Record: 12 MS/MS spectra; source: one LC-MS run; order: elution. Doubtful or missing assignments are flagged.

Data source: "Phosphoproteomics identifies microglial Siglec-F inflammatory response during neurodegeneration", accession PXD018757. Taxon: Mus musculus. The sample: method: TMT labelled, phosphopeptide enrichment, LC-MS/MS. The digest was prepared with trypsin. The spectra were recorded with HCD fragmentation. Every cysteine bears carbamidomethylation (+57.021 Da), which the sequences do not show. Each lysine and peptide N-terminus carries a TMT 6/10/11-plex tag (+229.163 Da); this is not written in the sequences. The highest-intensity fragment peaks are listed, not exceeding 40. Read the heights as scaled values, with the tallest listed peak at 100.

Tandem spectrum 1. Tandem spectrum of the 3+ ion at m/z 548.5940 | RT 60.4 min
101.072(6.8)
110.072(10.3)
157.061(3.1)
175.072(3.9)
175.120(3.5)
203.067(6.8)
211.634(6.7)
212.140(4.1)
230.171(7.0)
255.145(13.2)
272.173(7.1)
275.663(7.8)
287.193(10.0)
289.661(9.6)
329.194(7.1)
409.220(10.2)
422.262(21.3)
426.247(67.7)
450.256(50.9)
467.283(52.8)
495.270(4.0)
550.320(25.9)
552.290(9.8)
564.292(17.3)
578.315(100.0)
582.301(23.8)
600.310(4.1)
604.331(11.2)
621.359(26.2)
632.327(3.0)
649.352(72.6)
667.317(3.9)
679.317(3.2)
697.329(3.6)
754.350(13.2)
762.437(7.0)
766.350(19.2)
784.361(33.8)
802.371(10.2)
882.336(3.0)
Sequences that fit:
- GYQALSDSS[Phospho]PGPR (0.70)
- GYQALSDS[Phospho]SPGPR (0.15)
- GYQALS[Phospho]DSSPGPR (0.10)
Annotation, assuming the first: 578.315 is b3, 649.352 is b4, 426.247 is y4, 450.256 is b2, 784.361 is y8-H3PO4, 621.359 is a4, 550.320 is a3, 582.301 is y6-H3PO4, 422.262 is a2, 255.145 is y2-NH3, 409.220 is y4-NH3, 287.193 is b1, 272.173 is y2, 329.194 is y3, 762.437 is b5, 230.171 is intact tag, 101.072 is immonium Q, 203.067 is SD internal, 495.270 is y5-H3PO4, 175.072 is SD-CO internal, 697.329 is y7-H3PO4, 175.120 is y1, 882.336 is y8, 632.327 is b4-NH3

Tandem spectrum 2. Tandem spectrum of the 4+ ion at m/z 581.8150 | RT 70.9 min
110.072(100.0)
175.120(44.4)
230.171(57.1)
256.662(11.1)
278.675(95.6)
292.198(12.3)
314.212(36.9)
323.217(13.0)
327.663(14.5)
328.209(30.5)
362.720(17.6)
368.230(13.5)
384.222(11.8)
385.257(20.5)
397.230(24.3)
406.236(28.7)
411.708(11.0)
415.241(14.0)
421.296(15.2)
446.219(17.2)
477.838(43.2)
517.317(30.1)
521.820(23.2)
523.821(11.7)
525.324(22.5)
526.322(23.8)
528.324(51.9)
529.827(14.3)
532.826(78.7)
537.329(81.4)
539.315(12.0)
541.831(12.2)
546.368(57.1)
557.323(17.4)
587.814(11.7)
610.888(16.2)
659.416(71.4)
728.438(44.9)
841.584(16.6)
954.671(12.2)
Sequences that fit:
- RTS[Phospho]VS[Phospho]SPEHLVKPLR (0.50)
- RTS[Phospho]VSS[Phospho]PEHLVKPLR (0.35)
- RT[Phospho]SVS[Phospho]SPEHLVKPLR (0.10)
- RT[Phospho]SVSS[Phospho]PEHLVKPLR (0.05)
Annotation, assuming the first: 110.072 is immonium H, 278.675 is b3-H3PO4^2, 659.416 is y9^2, 230.171 is intact tag, 546.368 is y7^2, 175.120 is y1, 477.838 is y6^2, 328.209 is b4-H3PO4^2, 385.257 is y3, 557.323 is precursor-H3PO4^4, 841.584 is y5, 610.888 is y8^2, 421.296 is y5^2, 327.663 is b3^2, 368.230 is y3-NH3, 954.671 is y6, 411.708 is b5-H3PO4^2

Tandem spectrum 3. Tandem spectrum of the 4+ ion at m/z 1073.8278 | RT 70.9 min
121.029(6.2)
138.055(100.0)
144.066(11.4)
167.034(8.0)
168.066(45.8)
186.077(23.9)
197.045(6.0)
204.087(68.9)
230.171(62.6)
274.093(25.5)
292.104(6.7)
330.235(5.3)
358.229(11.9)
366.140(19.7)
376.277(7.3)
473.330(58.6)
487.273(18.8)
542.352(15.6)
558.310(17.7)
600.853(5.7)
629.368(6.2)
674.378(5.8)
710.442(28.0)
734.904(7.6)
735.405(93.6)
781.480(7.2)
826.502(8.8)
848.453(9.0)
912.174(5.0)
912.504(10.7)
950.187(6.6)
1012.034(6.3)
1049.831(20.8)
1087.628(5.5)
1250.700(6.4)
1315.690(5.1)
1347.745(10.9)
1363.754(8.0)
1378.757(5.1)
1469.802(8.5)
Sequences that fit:
- QEAPSTKGPDPEPTQPGTVKNPPEAATAPAS[Phospho]PK (0.90)
Annotation: 735.405 is b10^2, 230.171 is intact tag, 473.330 is y2, 710.442 is y5-H3PO4, 487.273 is b2, 558.310 is b3, 542.352 is y3-H3PO4, 358.229 is b1, 1347.745 is y12-H3PO4, 848.453 is b12^2, 826.502 is PGTVKN internal, 1469.802 is b10, 376.277 is y1, 781.480 is y6-H3PO4, 1250.700 is y11-H3PO4, 629.368 is b8^2, 674.378 is y12-H3PO4^2, 600.853 is b7^2, 330.235 is a1

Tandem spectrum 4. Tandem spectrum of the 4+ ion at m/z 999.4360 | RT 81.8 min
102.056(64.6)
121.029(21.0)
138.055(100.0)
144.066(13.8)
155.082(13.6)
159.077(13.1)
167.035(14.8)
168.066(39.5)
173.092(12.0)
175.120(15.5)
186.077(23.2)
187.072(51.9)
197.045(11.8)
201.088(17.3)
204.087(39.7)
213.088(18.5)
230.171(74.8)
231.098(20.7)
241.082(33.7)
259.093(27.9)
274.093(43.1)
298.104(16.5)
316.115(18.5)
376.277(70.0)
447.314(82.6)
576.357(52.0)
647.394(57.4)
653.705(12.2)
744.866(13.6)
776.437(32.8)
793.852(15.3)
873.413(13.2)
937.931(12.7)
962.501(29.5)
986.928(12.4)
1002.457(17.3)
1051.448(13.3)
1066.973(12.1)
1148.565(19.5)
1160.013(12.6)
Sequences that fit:
- EGS[Phospho]SEKDEGEQEEEEGETEAEGEGEEAEAK (0.50)
- EGSS[Phospho]EKDEGEQEEEEGETEAEGEGEEAEAK (0.40)
Annotation, assuming the first: 447.314 is y2, 230.171 is intact tag, 376.277 is y1, 102.056 is immonium E, 647.394 is y4, 576.357 is y3, 776.437 is y5, 962.501 is y7, 1148.565 is y9, 316.115 is EGE internal, 1002.457 is b14-H3PO4^2, 298.104 is EGE-H2O internal, 793.852 is b10^2, 744.866 is b10-H3PO4^2, 1051.448 is b14^2, 873.413 is b12-H3PO4^2, 937.931 is b13-H3PO4^2, 1160.013 is b17-H3PO4^2, 986.928 is b13^2, 1066.973 is b15-H3PO4^2

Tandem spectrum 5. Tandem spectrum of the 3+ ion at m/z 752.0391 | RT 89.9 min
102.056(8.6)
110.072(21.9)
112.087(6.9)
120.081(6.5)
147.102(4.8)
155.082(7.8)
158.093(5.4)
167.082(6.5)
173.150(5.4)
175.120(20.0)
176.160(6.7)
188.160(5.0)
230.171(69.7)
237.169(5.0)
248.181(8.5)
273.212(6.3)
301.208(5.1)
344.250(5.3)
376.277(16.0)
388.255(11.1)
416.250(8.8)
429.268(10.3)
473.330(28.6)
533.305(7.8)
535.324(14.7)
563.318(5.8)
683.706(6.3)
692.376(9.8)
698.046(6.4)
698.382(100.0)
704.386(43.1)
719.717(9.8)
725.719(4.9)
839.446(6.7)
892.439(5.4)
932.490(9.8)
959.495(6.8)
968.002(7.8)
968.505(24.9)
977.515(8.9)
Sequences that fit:
- WFM[Oxidation]KQS[Phospho]TEESTIGR (0.85)
Annotation: 230.171 is intact tag, 175.120 is y1, 535.324 is a2, 388.255 is a1, 416.250 is b1, 102.056 is immonium E, 533.305 is y5, 112.087 is immonium R-NH3, 120.081 is immonium F, 563.318 is b2, 158.093 is y1-NH3, 892.439 is y8

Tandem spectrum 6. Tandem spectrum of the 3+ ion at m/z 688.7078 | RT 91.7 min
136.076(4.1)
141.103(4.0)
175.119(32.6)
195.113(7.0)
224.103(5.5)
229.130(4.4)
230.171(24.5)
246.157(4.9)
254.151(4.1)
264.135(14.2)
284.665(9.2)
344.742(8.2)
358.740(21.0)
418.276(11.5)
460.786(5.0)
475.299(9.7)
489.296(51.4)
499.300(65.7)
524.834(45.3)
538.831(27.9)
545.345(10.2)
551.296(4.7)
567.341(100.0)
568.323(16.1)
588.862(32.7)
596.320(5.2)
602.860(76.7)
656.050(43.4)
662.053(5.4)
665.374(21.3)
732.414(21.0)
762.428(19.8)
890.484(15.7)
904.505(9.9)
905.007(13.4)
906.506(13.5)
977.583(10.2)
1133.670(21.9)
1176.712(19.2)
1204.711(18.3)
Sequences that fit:
- KEFGGVGAPPS[Phospho]PGVAR (0.99)
Annotation: 567.341 is b7^2, 602.860 is b8^2, 499.300 is y5, 489.296 is b5^2, 656.050 is precursor-H3PO4^3, 175.119 is y1, 538.831 is b6^2, 230.171 is intact tag, 1133.670 is b7, 665.374 is y7-H3PO4, 358.740 is b2^2, 762.428 is y8-H3PO4, 1176.712 is a8, 1204.711 is b8, 568.323 is y6-H3PO4, 890.484 is y10-H3PO4, 977.583 is b5, 284.665 is y6-H3PO4^2, 195.113 is PP internal, 460.786 is b4^2, 246.157 is y2, 229.130 is y2-NH3, 254.151 is PGV internal

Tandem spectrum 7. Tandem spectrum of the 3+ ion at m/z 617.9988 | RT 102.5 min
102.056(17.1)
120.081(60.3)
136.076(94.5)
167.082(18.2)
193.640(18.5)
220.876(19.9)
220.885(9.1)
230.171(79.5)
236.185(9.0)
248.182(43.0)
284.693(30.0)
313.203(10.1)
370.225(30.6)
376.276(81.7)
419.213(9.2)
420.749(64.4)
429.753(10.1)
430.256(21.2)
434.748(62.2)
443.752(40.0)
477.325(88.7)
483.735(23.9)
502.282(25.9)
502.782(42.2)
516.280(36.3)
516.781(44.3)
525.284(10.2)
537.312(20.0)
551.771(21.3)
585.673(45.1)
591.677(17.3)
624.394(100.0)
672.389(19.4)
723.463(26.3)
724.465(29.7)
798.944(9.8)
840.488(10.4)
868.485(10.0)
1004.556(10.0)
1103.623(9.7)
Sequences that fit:
- RLS[Phospho]GNEYVFTK (0.99)
Annotation: 624.394 is y3, 136.076 is immonium Y, 477.325 is y2, 376.276 is y1, 230.171 is intact tag, 434.748 is b6-H3PO4^2, 120.081 is immonium F, 516.781 is b7-H3PO4^2 isotope, 516.280 is b7-H3PO4^2, 370.225 is b5-H3PO4^2, 284.693 is b3-H3PO4^2, 723.463 is y4, 483.735 is b6^2, 193.640 is b1^2, 102.056 is immonium E, 313.203 is b4-H3PO4^2, 868.485 is b6-H3PO4, 419.213 is b5^2

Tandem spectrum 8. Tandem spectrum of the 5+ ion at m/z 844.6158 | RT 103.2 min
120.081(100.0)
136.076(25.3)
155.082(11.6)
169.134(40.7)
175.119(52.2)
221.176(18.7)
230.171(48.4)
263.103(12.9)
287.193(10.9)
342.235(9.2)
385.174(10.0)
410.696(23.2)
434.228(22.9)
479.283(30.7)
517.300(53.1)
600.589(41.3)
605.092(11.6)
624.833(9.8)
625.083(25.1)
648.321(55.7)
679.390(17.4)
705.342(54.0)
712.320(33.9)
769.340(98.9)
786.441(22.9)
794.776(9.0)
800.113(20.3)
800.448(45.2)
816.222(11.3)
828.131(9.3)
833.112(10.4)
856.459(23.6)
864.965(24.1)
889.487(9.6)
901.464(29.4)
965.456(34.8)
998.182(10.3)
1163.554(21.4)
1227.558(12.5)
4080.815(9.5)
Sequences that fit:
- GM[Oxidation]YDGPVFDLTTT[Phospho]PKGGTPAGSTRGS[Phospho]PTRPNPPVR (0.30)
- GM[Oxidation]YDGPVFDLTTTPKGGT[Phospho]PAGSTRGS[Phospho]PTRPNPPVR (0.25)
- GM[Oxidation]YDGPVFDLT[Phospho]TTPKGGTPAGSTRGS[Phospho]PTRPNPPVR (0.10)
- GM[Oxidation]YDGPVFDLTT[Phospho]TPKGGTPAGSTRGS[Phospho]PTRPNPPVR (0.05)
Annotation, assuming the first: 120.081 is immonium F, 769.340 is b5, 648.321 is b4-CH4SO, 705.342 is b5-CH4SO, 517.300 is y9^2, 175.119 is y1, 230.171 is intact tag, 965.456 is b7, 712.320 is b4, 901.464 is b7-CH4SO, 136.076 is immonium Y, 864.965 is y17-H3PO4^2, 434.228 is b2, 1163.554 is b9-CH4SO, 679.390 is y6, 263.103 is FD internal, 1227.558 is b9, 155.082 is GP internal, 287.193 is b1, 998.182 is y26^3

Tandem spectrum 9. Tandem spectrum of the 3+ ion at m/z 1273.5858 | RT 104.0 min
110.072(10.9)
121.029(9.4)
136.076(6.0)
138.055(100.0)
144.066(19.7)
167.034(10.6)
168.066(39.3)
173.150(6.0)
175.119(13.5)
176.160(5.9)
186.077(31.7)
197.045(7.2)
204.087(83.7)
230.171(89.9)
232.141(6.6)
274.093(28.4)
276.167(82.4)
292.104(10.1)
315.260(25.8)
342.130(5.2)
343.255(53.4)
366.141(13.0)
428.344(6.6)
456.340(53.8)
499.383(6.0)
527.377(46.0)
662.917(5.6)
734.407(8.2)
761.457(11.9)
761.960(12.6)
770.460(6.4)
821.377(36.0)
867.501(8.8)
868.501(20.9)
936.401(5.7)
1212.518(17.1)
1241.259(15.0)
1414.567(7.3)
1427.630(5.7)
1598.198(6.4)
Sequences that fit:
- LLAPEDVKQS[Phospho]PDEFCHSDFEDASQGSDTR (0.90)
Annotation: 230.171 is intact tag, 276.167 is y2, 456.340 is b2, 343.255 is b1, 527.377 is b3, 821.377 is y8, 315.260 is a1, 868.501 is b6, 1212.518 is y11, 175.119 is y1, 761.960 is b10-H3PO4^2 isotope, 761.457 is b10-H3PO4^2, 110.072 is immonium H, 867.501 is b12-H3PO4^2, 1414.567 is y13, 428.344 is a2, 499.383 is a3, 936.401 is y9, 662.917 is b8^2, 342.130 is PED internal

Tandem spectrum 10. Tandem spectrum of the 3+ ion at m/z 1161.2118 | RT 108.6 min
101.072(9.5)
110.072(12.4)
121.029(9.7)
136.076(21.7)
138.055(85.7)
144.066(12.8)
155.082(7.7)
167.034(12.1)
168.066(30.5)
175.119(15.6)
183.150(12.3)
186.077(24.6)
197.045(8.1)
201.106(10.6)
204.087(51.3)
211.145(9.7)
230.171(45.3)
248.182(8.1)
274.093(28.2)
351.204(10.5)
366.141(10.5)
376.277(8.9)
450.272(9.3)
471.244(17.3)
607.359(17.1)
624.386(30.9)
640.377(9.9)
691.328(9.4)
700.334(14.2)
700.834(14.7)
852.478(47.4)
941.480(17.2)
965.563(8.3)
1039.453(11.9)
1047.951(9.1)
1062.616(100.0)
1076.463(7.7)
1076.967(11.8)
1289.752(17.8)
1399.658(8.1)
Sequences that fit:
- QRGS[Phospho]WDSQQDGSGYESDGAVPLPMPGPVVR (0.90)
Annotation: 1062.616 is y10, 852.478 is y8, 230.171 is intact tag, 624.386 is y6, 136.076 is immonium Y, 1289.752 is y13, 471.244 is b6-H3PO4^2, 941.480 is b6-H3PO4, 607.359 is y6-NH3, 175.119 is y1, 700.834 is b10-H3PO4^2 isotope, 700.334 is b10-H3PO4^2, 183.150 is PL-CO internal, 1039.453 is b6, 1076.967 is b18-H3PO4^2 isotope, 351.204 is PGPV internal, 640.377 is b4-H3PO4, 211.145 is PL internal, 101.072 is immonium Q, 450.272 is PGPVV internal, 1047.951 is b17-H3PO4^2, 965.563 is y9, 1399.658 is b10-H3PO4, 155.082 is PG internal, 1076.463 is b18-H3PO4^2

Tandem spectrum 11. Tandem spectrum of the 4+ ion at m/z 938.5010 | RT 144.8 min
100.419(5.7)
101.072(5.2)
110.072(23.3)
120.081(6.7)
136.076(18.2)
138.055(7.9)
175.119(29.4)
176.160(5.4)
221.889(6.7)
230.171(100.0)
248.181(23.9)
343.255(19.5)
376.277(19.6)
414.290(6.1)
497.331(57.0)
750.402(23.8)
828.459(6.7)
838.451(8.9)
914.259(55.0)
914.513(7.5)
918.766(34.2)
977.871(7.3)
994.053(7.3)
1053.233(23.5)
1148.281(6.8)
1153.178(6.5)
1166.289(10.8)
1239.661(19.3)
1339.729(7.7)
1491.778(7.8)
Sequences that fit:
- LAT[Phospho]PEDKQDIDKQYVGFATLPNQVHR (0.90)
Annotation: 230.171 is intact tag, 497.331 is b3-H3PO4, 175.119 is y1, 750.402 is y6, 110.072 is immonium H, 343.255 is b1, 1239.661 is y11, 136.076 is immonium Y, 838.451 is b6-H3PO4, 994.053 is y15^2, 120.081 is immonium F, 414.290 is b2, 101.072 is immonium Q

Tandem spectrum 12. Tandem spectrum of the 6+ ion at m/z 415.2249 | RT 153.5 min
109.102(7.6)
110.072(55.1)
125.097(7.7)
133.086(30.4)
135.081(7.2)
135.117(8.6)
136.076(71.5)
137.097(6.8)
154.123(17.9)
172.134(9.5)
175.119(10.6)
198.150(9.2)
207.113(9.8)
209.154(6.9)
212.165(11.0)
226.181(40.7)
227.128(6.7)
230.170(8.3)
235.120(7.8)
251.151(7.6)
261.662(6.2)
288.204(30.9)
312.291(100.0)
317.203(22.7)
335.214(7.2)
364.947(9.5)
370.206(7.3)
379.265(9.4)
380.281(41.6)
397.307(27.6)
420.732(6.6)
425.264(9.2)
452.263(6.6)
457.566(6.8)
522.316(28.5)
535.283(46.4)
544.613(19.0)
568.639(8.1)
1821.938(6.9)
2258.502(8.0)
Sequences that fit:
- SRHEEHERPPFVAYPHLR (0.90)
Annotation: 136.076 is immonium Y, 110.072 is immonium H, 288.204 is y2, 522.316 is y4, 317.203 is b1, 544.613 is b11^3, 175.119 is y1, 425.264 is y3, 230.170 is intact tag, 370.206 is b4^2, 261.662 is y4^2